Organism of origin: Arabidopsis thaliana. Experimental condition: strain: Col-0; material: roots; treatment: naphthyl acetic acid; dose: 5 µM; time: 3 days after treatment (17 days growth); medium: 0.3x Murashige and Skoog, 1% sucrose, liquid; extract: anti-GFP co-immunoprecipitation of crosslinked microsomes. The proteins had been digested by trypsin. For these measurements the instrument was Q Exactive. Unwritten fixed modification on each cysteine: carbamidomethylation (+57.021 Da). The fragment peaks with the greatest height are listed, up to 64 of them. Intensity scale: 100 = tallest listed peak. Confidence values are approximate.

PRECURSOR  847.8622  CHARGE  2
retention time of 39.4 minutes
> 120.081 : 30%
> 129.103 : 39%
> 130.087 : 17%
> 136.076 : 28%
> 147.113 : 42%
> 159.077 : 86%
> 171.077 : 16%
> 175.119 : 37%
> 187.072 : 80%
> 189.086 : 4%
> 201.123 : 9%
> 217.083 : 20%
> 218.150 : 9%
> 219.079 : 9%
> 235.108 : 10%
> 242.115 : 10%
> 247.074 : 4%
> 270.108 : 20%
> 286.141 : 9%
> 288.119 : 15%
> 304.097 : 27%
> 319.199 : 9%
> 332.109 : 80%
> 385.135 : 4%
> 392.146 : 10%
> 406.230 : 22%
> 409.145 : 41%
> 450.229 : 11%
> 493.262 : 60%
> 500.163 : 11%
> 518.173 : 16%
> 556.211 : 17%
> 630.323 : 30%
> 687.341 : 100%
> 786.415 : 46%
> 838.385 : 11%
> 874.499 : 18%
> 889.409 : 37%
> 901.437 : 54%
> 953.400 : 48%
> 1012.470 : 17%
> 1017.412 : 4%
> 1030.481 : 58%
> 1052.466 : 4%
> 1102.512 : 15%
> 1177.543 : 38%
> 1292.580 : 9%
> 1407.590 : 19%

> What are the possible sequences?
DATDDFEDVGHSSTAK
Probability: 0.99

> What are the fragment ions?
imm F (120.081), y(1)-H2O (129.103), y(1)-NH3 (130.087), y(1) (147.113), a(2) (159.077), int. ST-H2O (171.077), b(2) (187.072), int. ST (189.086), y(2)-NH3 (201.123), int. TD (217.083), y(2) (218.150), b(3)-H2O (270.108), b(3) (288.119), y(3) (319.199), int. TDD (332.109), b(4)-H2O (385.135), int. DFE (392.146), y(4) (406.230), y(5) (493.262), b(5)-H2O (500.163), b(5) (518.173), y(6) (630.323), y(7) (687.341), y(8) (786.415), y(9) (901.437), y(10)-H2O (1012.470), y(10) (1030.481), y(11) (1177.543), y(12) (1292.580), y(13) (1407.590)

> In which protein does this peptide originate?
Cytochrome B5 isoform D (CYTB5-D, Q9ZWT2), residues 54 to 69.

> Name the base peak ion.
m/z 687.341 = y(7); the last 7 residues (GHSSTAK), charge 1+.

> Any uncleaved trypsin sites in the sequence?
It has none.